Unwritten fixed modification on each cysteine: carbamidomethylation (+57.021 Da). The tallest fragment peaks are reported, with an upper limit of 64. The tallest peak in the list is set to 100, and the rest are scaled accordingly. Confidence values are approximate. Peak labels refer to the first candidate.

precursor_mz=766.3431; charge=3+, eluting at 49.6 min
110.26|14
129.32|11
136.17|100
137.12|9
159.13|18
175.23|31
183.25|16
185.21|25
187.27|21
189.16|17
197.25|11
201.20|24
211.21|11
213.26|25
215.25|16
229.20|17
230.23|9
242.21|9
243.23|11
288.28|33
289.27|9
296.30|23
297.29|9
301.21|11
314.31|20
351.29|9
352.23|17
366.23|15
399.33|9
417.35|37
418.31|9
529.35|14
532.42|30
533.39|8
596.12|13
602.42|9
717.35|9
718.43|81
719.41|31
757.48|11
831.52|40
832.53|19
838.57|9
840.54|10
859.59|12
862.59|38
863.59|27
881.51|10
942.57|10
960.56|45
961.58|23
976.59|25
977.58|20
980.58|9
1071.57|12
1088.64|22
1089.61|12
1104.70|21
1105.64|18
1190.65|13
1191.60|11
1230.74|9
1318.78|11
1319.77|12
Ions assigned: y1 175.23, y2 288.28, y3 417.35, y4 532.42, y5 718.43, y6 831.52, y7 960.56, y8 1088.64, y13++ 859.59, b2 189.16, b3 352.23, b6 717.35, y3-H2O 399.33, y7-H2O 942.57, y8-NH3 1071.57, imm H 110.26, imm Y 136.17, imm W 159.13, y3 isotope 418.31, y4 isotope 533.39, y5 isotope 719.41, y6 isotope 832.53, y7 isotope 961.58, y8 isotope 1089.61
Candidate sequences:
1. MGYPMHYNNTQEIWDELR: 99%
Modifications: none
Precursor error: +1.5 ppm
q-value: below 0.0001
Species: Escherichia coli
Observed mass: 2296.007 Da
Order not shown by the fragments: M1-G2, P4-M5, Y7-T10

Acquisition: The sample material stems from Escherichia coli. The sample: material: cell pellet; medium: Mueller-Hinton II broth; time: overnight culture. The digest was prepared with trypsin. Recorded with HCD fragmentation (instrument: Orbitrap Fusion Lumos). The fragment scans are low resolution (about ±0.5 m/z).